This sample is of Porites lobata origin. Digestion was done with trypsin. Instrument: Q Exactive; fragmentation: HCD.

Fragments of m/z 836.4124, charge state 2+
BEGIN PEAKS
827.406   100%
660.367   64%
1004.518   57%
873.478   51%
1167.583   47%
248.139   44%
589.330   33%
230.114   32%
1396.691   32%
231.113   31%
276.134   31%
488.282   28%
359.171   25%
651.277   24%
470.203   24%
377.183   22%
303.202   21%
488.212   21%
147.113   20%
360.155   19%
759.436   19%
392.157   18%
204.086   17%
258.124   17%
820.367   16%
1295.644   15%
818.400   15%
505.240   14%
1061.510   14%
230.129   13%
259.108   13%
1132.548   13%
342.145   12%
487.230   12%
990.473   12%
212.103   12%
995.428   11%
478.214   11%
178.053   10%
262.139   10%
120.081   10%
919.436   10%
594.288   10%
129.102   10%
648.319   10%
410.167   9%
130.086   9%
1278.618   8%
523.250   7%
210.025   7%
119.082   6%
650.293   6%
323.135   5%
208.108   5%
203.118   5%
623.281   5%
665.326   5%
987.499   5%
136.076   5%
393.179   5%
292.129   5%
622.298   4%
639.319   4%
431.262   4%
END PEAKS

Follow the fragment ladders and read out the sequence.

With a charge of 2+, the precursor at m/z 836.4124 amounts to 1670.810 Da as a neutral molecule.

Reading from the C-terminal end, the y series starts at water plus a proton (19.018):
y1 147.113: +128.095 = K
y 303.202: +156.089 = a gap, perhaps R, or G + V
y 431.262: +128.060 = Q
y 488.282: +57.020 = G
y 589.330: +101.048 = T
y 660.367: +71.037 = A
y 759.436: +99.069 = V
y 873.478: +114.042 = N
y 1004.518: +131.040 = M
y 1167.583: +163.065 = Y
y 1295.644: +128.061 = Q
y 1396.691: +101.047 = T
From the last y ion to the intact peptide (MH+): 275.13 = a gap, perhaps F + Q, or K + M(+15.99)

Take a proton (1.007) as the start and read the b series from the N-terminus:
b2 276.134: +275.127 = a gap, perhaps F + Q, or K + M(+15.99)
b3 377.183: +101.049 = T
b4 505.240: +128.057 = Q

That gives <gap 275.127>TQYMNVATGQ<gap 156.089>K; these steps do not settle the rest.

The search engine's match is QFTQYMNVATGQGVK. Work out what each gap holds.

275.127: QF, 275.127 by calculation
156.089: GV, 156.090 by calculation
Its calculated mass is 1670.809 Da, and the precursor gives 1670.810.

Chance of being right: 0.99
Identified fragments: {"immonium F": 120.081, "y1-H2O": 129.102, "y1-NH3": 130.086, "immonium Y": 136.076, "y1": 147.113, "int. TQ-H2O": 212.103, "int. TQ": 230.114, "a2": 248.139, "b2-H2O": 258.124, "b2-NH3": 259.108, "b2": 276.134, "int. QY": 292.129, "y3": 303.202, "b3-H2O": 359.171, "b3-NH3": 360.155, "b3": 377.183, "int. TQY": 393.179, "y4": 431.262, "b4-H2O": 487.230, "b4-NH3": 488.212, "y5": 488.282, "b4": 505.240, "y6": 589.330, "y12-H2O²⁺": 639.319, "y12²⁺": 648.319, "b5-H2O": 650.293, "b5-NH3": 651.277, "y7": 660.367, "y8": 759.436, "precursor-H2O²⁺": 827.406, "y9": 873.478, "y10-NH3": 987.499, "b8-NH3": 995.428, "y10": 1004.518, "y11": 1167.583, "y12-NH3": 1278.618, "y12": 1295.644, "y13": 1396.691}